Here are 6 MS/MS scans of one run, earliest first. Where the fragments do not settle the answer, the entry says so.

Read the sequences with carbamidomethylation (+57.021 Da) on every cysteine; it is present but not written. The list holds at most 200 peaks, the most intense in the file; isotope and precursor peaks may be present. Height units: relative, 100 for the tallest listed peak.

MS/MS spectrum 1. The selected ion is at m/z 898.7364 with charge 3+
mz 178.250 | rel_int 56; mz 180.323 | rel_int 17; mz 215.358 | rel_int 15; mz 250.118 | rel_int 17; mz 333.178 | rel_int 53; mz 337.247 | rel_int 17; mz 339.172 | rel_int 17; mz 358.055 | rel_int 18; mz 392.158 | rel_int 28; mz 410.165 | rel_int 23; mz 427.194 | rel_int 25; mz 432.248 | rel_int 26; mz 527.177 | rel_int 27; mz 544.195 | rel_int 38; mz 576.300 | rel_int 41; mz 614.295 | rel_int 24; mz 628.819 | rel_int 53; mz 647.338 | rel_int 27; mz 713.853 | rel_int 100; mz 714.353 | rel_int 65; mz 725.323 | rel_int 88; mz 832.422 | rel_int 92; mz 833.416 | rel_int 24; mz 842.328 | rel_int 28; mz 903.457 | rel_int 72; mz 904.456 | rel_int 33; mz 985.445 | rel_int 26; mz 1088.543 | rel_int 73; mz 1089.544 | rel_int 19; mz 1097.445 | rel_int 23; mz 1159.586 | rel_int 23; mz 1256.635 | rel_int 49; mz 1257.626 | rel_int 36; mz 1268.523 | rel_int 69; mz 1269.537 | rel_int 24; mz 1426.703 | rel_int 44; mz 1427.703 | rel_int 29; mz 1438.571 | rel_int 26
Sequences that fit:
* GPSGQP[+15.9949]GQP[+15.9949]GSDGNP[+15.9949]GPAGQAGQAGSVGEK [low]
Precursor neutral mass: 2693.187 Da
Marked peaks:
y3 333.178
y4 432.248
y6 576.300
y7 647.338
y9 832.422
y10 903.457
y12 1088.543
y13 1159.586
y14 1256.635
y14²⁺ 628.819
y16 1426.703
y16²⁺ 713.853
y22²⁺ 985.445
b5 427.194
b8 725.323
b12 1097.445
b14 1268.523
b16 1438.571
b5-NH3 410.165
y16²⁺ M+1 714.353
y10 M+1 904.456
y12 M+1 1089.544
y16 M+1 1427.703

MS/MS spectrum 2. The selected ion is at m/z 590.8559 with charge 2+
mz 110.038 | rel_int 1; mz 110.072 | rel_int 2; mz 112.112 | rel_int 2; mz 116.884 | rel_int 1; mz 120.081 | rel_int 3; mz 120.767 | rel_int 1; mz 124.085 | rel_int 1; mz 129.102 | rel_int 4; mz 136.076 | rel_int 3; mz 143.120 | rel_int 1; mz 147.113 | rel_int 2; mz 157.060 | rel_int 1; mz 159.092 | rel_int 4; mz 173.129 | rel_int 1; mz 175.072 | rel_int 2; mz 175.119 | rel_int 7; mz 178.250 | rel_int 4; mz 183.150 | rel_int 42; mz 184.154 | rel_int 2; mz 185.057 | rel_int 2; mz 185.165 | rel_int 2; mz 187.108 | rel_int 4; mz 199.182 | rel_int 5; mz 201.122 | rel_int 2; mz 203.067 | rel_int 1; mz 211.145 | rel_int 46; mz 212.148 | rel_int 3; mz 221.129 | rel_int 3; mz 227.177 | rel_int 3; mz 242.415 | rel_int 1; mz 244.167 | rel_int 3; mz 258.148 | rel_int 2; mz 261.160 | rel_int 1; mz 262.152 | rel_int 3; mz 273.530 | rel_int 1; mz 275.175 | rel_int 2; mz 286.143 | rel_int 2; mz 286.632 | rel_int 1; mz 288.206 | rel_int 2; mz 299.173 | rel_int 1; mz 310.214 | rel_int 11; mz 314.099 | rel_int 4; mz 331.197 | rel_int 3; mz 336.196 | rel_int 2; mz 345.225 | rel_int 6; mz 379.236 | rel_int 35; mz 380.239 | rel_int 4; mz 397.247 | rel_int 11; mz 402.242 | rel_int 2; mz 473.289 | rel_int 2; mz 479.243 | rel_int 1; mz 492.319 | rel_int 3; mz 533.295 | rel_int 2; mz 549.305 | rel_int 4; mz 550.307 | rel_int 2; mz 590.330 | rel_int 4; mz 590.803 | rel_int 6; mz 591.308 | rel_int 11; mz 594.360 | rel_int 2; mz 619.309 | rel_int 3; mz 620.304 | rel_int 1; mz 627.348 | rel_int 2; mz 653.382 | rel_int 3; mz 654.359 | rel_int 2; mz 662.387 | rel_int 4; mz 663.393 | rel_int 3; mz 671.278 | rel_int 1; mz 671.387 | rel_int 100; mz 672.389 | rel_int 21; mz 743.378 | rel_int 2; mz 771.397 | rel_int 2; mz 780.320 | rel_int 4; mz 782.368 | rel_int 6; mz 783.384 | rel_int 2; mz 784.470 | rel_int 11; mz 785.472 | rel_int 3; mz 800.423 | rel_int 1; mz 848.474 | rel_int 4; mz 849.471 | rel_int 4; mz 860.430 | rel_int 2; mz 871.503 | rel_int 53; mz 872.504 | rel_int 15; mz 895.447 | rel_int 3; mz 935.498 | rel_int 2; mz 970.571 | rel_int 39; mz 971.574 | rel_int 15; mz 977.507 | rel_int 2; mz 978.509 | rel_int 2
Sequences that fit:
* [+26.0157]-ALVSLPTGAGIR [moderate]
Precursor neutral mass: 1179.697 Da
Marked peaks:
y1 175.119
y2 288.206
y3 345.225
y5 473.289
y7 671.387
y7²⁺ 336.196
y8 784.470
y9 871.503
y10 970.571
b2 211.145
b3 310.214
b4 397.247
y7-H2O 653.382
y7-NH3 654.359
b4-H2O 379.236
b5-H2O 492.319
a2 183.150
int(SL-CO) 173.129
int(VS) 187.108
int(SL) 201.122
int(GAGI) 299.173
a2 M+1 184.154
b2 M+1 212.148
b4-H2O M+1 380.239
y7 M+1 672.389
y8 M+1 785.472
y9 M+1 872.504
y10 M+1 971.574

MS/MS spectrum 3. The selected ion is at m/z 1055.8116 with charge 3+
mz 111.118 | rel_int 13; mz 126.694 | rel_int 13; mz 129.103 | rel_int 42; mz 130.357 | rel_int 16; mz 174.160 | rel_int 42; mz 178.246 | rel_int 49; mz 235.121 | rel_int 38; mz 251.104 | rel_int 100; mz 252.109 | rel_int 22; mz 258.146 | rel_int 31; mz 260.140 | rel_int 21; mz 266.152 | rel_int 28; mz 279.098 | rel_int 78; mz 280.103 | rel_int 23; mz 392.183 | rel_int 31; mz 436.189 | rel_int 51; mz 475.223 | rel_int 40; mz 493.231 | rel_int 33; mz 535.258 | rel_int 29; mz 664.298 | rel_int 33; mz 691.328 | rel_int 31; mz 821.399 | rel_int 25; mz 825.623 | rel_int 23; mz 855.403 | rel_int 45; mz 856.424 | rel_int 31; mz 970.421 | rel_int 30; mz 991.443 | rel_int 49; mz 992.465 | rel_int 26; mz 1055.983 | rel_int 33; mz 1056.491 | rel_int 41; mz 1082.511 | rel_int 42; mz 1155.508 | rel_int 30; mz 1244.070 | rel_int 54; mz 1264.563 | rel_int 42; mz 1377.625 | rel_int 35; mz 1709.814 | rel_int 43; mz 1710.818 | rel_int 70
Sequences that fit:
* DYITWCQSACGIPHVLASNPTEEVCEK as its M+1 isotope [high]
Modifications: only the fixed ones; Monoisotopic mass: 3163.4049 Da; Cleavages seen: 8 of 26; Protein: DUF19 domain-containing protein (CELE_D1086.6, O17729); Precursor neutral mass: 3164.413 Da (M+1 peak); Residues the ladder does not order: D1-Y2, W5-I12, P13-N19, P20-E22, C25-K27
Marked peaks:
y3 436.189
y4 535.258
y5 664.298
y8 991.443
y15 1709.814
b2 279.098
b3 392.183
b4 493.231
y1-H2O 129.103
y2-H2O 258.146
b4-H2O 475.223
a2 251.104
int(PH) 235.121
a2 M+1 252.109
b2 M+1 280.103
y15 M+1 1710.818

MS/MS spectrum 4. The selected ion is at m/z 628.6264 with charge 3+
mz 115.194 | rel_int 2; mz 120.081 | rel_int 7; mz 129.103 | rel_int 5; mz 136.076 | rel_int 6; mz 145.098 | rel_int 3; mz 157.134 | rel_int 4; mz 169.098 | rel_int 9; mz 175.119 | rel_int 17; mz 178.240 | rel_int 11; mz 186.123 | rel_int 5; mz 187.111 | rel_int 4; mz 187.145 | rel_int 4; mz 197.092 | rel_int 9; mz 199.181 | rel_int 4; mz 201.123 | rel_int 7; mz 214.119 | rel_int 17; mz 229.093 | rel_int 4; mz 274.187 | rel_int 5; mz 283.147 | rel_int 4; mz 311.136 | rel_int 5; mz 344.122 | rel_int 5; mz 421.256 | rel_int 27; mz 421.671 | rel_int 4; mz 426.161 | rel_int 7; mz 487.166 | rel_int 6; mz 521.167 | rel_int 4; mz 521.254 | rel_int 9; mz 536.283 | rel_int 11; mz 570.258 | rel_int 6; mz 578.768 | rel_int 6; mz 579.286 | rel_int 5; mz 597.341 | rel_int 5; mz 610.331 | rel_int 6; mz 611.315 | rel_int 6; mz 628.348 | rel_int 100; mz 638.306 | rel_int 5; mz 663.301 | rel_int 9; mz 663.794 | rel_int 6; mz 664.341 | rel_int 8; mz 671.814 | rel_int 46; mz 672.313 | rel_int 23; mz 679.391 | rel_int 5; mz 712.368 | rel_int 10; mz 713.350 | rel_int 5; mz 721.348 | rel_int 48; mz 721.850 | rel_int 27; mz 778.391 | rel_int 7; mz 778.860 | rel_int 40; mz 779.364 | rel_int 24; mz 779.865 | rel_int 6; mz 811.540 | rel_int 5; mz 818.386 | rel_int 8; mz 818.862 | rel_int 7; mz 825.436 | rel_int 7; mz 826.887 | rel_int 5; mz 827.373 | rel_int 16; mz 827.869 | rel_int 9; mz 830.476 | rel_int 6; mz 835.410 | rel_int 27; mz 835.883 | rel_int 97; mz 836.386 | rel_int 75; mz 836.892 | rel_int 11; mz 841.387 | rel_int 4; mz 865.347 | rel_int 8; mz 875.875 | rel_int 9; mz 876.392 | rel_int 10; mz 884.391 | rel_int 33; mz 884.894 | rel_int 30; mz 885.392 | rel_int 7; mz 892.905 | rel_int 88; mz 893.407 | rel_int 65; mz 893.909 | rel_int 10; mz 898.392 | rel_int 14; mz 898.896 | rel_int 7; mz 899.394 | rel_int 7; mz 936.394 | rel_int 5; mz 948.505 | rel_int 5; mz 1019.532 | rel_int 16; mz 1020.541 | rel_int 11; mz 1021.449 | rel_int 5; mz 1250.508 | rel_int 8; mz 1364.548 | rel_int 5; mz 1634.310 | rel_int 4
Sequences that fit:
* VNNDVWDALGNQDFVR and a sodium ion in place of a proton (+21.982 Da), position not fixed by the fragments [high]
Protein: Phosphoenolpyruvate carboxykinase [GTP] (pck-2, O02286); Precursor neutral mass: 1882.857 Da
Marked peaks:
y1 175.119
y2 274.187
y3 421.256
y4 536.283
y5 664.341
y6 778.391
y7 835.410
y9 1019.532
y10²⁺ 578.768
y11²⁺ 671.814
y12²⁺ 721.348
y13²⁺ 778.860
y14²⁺ 835.883
y15²⁺ 892.905
b2 214.119
b7 865.347
b8 936.394
y7-NH3 818.386
y10-NH3²⁺ 570.258
y11-NH3²⁺ 663.301
y14-H2O²⁺ 826.887
y14-NH3²⁺ 827.373
y15-NH3²⁺ 884.391
b2-NH3 197.092
b3-NH3 311.136
b4-NH3 426.161
a2 186.123
int(NN) 229.093
int(NND) 344.122
immonium F 120.081
y11²⁺ M+1 672.313
y12²⁺ M+1 721.850
y13²⁺ M+1 779.364
y13²⁺ M+2 779.865
y14-NH3²⁺ M+1 827.869
y14²⁺ M+1 836.386
y14²⁺ M+2 836.892
y15-NH3²⁺ M+1 884.894
y15-NH3²⁺ M+2 885.392
y15²⁺ M+1 893.407
y15²⁺ M+2 893.909
y9 M+1 1020.541

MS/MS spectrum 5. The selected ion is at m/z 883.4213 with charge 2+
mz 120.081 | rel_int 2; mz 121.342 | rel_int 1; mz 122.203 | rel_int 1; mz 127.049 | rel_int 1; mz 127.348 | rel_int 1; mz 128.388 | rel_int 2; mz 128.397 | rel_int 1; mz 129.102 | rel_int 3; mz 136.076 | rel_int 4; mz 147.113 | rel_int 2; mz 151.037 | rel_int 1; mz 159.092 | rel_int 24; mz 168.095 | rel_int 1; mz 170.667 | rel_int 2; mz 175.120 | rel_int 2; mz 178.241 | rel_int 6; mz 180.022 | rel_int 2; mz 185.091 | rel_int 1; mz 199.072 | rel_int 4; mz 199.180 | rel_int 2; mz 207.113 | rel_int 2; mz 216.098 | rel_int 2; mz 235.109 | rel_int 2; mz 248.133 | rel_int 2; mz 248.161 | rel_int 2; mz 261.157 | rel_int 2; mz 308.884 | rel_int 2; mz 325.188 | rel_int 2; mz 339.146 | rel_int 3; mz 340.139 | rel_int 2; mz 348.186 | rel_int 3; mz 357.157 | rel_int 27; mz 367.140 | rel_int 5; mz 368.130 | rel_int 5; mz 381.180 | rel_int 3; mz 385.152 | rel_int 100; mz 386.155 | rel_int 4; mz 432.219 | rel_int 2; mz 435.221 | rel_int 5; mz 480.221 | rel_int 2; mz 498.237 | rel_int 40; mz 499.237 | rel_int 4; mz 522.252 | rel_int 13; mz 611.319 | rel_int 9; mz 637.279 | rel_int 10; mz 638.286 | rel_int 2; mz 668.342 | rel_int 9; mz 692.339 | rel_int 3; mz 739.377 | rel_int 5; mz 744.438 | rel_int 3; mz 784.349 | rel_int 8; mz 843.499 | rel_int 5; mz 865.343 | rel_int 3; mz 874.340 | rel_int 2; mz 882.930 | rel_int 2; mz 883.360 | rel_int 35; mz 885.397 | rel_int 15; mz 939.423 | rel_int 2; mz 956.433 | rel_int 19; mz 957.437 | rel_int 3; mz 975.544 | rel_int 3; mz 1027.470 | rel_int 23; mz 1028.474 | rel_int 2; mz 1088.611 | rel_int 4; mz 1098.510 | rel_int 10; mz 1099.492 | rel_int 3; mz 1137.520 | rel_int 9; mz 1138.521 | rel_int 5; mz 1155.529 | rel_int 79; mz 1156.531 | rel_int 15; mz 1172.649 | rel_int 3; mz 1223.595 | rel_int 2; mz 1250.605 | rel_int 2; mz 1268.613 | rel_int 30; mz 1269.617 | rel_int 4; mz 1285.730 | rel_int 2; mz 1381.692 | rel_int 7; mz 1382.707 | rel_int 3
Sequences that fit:
* [+26.0157]-DGWLIGAAATFDSSSNK [high]
Modifications: an acetaldehyde adduct on the N-terminus; Monoisotopic mass: 1764.8319 Da; Precursor error: -2.2 ppm; Cleavages seen: 15 of 16; Protein: Probable voltage-dependent anion-selective channel (vdac-1, Q21752); Precursor neutral mass: 1764.828 Da; Residues the ladder does not order: D1-G2
Marked peaks:
y1 147.113
y2 261.157
y3 348.186
y4 435.221
y5 522.252
y6 637.279
y7 784.349
y8 885.397
y9 956.433
y10 1027.470
y11 1098.510
y12 1155.529
y13 1268.613
y14 1381.692
b2 199.072
b3 385.152
b4 498.237
b5 611.319
b6 668.342
b7 739.377
y1-H2O 129.102
y12-H2O 1137.520
y13-H2O 1250.605
b3-H2O 367.140
b4-H2O 480.221
a3 357.157
immonium F 120.081
immonium W 159.092
b3 M+1 386.155
b4 M+1 499.237
y6 M+1 638.286
y9 M+1 957.437
y10 M+1 1028.474
y12-H2O M+1 1138.521
y12 M+1 1156.531
y13 M+1 1269.617
y14 M+1 1382.707

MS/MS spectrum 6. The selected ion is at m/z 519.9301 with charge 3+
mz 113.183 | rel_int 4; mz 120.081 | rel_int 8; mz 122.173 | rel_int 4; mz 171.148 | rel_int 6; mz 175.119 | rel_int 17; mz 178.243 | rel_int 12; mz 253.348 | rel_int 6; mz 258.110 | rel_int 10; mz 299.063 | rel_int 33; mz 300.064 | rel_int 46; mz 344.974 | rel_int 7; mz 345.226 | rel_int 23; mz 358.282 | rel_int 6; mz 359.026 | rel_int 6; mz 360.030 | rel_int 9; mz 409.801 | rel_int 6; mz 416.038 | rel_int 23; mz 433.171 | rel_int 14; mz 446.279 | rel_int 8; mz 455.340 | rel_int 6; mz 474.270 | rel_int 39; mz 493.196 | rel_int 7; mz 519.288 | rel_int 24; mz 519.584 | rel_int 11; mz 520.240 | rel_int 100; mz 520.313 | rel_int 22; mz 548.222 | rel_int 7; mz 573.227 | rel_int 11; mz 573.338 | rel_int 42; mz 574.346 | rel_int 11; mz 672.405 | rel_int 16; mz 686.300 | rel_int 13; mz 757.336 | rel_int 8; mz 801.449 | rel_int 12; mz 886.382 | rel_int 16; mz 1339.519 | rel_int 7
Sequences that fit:
* N[+0.9840]AQEELAEVVEGLR [high]
Modifications: deamidation on N1; Monoisotopic mass: 1556.7682 Da; Precursor error: +0.2 ppm; Cleavages seen: 7 of 13; Protein: Myosin-4 (unc-54, P02566); Precursor neutral mass: 1556.768 Da; Residues the ladder does not order: N1-L6, G12-L13
Marked peaks:
y1 175.119
y3 345.226
y4 474.270
y5 573.338
y6 672.405
y7 801.449
b6 686.300
b7 757.336
b8 886.382
int(QE) 258.110
y5 M+1 574.346

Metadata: Taxon: Caenorhabditis elegans. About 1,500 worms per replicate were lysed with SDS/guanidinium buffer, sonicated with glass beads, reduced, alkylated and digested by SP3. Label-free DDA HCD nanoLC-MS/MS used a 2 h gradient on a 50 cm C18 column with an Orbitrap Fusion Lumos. Sample conditions: material: whole body; genotype: wild type; treatment: Escherichia coli OP50 (control); time: 12 h post L4 (young adult); medium: peptone-free medium plates. Proteolysis was carried out with trypsin. Instrument: Orbitrap Fusion Lumos (fragmentation by HCD).